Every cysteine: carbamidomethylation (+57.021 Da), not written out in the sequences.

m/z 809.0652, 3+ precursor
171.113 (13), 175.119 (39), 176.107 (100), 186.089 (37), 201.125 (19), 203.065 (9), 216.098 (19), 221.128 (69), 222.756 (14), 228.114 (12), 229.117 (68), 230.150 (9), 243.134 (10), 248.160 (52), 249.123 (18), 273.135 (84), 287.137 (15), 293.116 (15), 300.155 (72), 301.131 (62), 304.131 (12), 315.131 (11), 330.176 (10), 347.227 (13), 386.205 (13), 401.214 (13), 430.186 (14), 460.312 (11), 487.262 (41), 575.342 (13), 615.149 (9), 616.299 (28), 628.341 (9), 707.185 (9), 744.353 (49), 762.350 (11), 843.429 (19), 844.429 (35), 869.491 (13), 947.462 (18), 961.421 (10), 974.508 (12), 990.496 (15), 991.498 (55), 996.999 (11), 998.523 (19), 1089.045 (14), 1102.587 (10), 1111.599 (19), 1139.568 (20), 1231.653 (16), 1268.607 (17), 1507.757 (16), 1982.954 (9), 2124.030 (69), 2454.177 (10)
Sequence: FTGGAVGEQAFEEKDNAVDIVTK, probable
Modifications: none
Molecular formula: C106H165N27O38
Calculated monoisotopic mass: 2424.1809 Da
Precursor mass error: -2.9 ppm
Bonds covered: 9 of 22
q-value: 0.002
Observed mass: 2424.174 Da
Fragment matches: a2 = 221.128, y2 = 248.160, y22^2+ = 1139.568, b2 = 249.123, y13 = 1507.757, y11 = 1231.653, y21^2+ = 1089.045, y3 = 347.227, y5 = 575.342, y9 = 974.508, y4 = 460.312, y2-H2O = 230.150

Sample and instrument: Organism of origin: Verticillium dahliae JR2. Digested with trypsin. The mass spectrometer was Q Exactive HF. Multiply charged fragments may be listed at their singly charged m/z, since the data were charge-deconvoluted.